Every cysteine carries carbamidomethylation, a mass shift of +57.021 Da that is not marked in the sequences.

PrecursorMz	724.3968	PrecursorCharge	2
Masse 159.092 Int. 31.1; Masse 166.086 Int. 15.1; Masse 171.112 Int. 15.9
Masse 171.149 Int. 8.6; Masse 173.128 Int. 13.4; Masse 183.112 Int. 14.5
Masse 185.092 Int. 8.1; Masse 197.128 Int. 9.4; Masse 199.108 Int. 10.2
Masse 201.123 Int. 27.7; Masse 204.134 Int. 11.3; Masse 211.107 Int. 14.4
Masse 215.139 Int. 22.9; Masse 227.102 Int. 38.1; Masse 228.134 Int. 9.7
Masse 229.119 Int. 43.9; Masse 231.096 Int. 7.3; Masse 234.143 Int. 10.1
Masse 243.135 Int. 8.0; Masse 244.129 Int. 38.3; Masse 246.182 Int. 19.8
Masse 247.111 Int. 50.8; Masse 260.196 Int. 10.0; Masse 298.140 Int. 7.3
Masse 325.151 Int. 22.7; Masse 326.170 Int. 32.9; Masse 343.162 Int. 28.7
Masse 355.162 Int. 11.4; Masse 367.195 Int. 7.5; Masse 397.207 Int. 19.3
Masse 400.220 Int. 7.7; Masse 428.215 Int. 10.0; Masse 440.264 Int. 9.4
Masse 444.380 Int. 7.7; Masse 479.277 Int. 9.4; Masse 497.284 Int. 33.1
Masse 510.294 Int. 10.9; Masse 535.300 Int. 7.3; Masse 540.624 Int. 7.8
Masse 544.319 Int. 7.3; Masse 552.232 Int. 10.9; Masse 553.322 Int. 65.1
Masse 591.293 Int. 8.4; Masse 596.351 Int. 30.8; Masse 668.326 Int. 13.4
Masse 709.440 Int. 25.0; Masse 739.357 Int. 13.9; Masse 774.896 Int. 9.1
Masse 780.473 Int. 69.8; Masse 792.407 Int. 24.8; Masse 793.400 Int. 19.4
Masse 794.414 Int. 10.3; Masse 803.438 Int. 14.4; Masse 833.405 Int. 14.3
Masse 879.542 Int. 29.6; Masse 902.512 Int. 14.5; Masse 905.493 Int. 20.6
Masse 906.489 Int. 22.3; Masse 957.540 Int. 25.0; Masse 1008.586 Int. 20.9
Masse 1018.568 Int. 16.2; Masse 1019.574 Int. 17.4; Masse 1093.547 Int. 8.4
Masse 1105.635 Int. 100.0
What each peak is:
- 1105.635: y11
- 780.473: y8
- 553.322: y11^2
- 229.119: b2
- 227.102: internal-PE
- 497.284: y5
- 326.170: internal-PEV
- 596.351: y6
- 879.542: y9
- 343.162: b3
- 201.123: a2
- 709.440: y7
- 325.151: b3-18
- 1008.586: y10
- 397.207: internal-PEVA
- 171.112: internal-VA
- 211.107: b2-18
- 739.357: b7
- 668.326: b6
- 204.134: y2
- 510.294: internal-PEVAI
- 552.232: b5-17
- 199.108: internal-PE-28
- 228.134: internal-LN
- 440.264: y4
- 544.319: y11-18^2
Peptide: [+27.9949]-SLNPEVAIVGHVGK, probability 0.75 or another sequence or form, probability 0.25
Observed mass: 1446.779 Da

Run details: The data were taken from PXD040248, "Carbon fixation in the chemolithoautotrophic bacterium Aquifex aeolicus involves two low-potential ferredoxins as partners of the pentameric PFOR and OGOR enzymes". Material from Aquifex aeolicus was analysed. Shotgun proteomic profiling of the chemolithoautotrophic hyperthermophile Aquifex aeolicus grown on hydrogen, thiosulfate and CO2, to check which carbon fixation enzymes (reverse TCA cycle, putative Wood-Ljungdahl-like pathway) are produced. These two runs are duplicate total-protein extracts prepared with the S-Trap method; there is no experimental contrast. Conditions of this sample: strain: VF5; material: cells; medium: SME mineral medium with thiosulfate under H2/CO2; time: late exponential phase; extract: total protein extract (5% SDS), S-Trap digestion. Enzymatic digestion was performed using trypsin. Acquisition details: instrument Q Exactive, fragmentation HCD.